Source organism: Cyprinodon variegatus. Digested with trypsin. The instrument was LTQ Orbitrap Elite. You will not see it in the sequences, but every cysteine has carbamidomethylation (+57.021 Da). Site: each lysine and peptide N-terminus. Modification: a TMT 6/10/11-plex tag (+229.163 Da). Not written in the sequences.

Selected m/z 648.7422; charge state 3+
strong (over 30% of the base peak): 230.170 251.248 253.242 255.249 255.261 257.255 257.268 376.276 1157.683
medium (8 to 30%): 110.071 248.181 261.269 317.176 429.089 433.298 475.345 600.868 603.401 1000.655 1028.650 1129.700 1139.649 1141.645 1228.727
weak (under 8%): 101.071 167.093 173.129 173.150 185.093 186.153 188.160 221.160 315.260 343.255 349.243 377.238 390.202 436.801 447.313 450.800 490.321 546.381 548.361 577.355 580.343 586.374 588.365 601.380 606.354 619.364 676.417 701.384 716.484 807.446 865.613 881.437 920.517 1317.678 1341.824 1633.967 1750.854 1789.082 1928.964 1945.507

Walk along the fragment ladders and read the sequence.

The precursor is at m/z 648.7422, its charge is 3+, and its neutral mass is 1943.205 Da.

y ladder (C-terminus first), start = water + proton (19.018):
y1 376.276: +357.258 = K(+229.16)
y2 475.345: +99.069 = V
y3 603.401: +128.056 = Q
y4 716.484: +113.083 = L/I
Last y ion to whole peptide (MH+): 1227.73 = unidentified residues

b series, N-terminal residue first, counted from a proton (1.007):
b1 343.255: +342.248 = L/I with the terminal +229.16
b ion 1028.650: +685.395 = unidentified residues
b ion 1157.683: +129.033 = E
b ion 1228.727: +71.044 = A
b ion 1341.824: +113.097 = L/I
MH+ minus water minus the last b ion: 584.38 = unidentified residues

Together the steps give L[gap 685.395]EALQVK, with each open stretch written as its mass. L is written for L/I.

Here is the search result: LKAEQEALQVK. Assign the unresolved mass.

K(+229.16)AEQ accounts for the 685.395 gap (calc. 685.396).
Calculated mass 1943.202 Da; observed 1943.205 Da.

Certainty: secure
Matched peaks:
376.276	y1+ +K
475.345	y2+ +V
603.401	y3+ +Q
716.484	y4+ +L
343.255	b1+ +L
450.800	b4++ +KAE
1028.650	b5+ +Q
1157.683	b6+ +E
1228.727	b7+ +A
1341.824	b8+ +L
586.374	y3-NH3+
606.354	b7-NH3++
315.260	a1+
1000.655	a5+
1129.700	a6+
101.071	immonium Q
230.170	intact tag